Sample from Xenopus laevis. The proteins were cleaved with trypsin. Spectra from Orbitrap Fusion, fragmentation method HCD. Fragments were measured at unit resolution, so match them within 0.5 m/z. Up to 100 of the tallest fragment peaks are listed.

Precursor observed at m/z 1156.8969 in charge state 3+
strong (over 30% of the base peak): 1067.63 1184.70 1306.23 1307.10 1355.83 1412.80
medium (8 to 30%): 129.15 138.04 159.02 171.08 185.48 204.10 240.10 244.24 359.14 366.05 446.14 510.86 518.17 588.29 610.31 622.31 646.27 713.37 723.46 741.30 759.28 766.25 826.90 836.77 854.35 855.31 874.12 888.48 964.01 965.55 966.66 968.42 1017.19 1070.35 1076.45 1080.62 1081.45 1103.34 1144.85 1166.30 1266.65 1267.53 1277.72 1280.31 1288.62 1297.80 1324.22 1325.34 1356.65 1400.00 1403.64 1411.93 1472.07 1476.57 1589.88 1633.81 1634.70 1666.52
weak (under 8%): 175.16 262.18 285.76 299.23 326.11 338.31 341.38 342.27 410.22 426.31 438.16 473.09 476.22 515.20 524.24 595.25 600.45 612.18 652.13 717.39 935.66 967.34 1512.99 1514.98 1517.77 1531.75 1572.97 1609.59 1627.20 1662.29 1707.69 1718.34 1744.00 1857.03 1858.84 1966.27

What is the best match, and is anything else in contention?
{"VTSTEQIVGWYATGNDITEHSVLIHEYYSR": "confident"}

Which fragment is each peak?
y1: 175.16
y2: 262.18
y4: 588.29
y5: 717.39
y5 2+: 359.14
y6: 854.35
y7: 967.34
y8: 1080.62
y10: 1266.65
y11: 1403.64
y13: 1633.81
y14 2+: 874.12
y17 2+: 1017.19
y18 2+: 1067.63
y19 2+: 1103.34
y20 2+: 1184.70
y21 2+: 1277.72
y22 2+: 1306.23
y23 2+: 1355.83
b5: 518.17
b6: 646.27
b7: 759.28
y26-H2O 2+: 1531.75
b7-H2O: 741.30
y25 2+ or b14-NH3: 1476.57
imm(W): 159.02
y8 13C: 1081.45
y10 13C: 1267.53

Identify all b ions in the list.
b5, b6 and b7.

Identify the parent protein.
Eukaryotic translation initiation factor 3 subunit F (EIF3F, A0A248RGK4), residues 91 to 120; it is shared, with other genes numbering 3.

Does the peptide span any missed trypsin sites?
None were missed.

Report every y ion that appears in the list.
y1, y2, y4, y5, y6, y7, y8, y10, y11, y13, y14, y17, y18, y19, y20, y21, y22 and y23.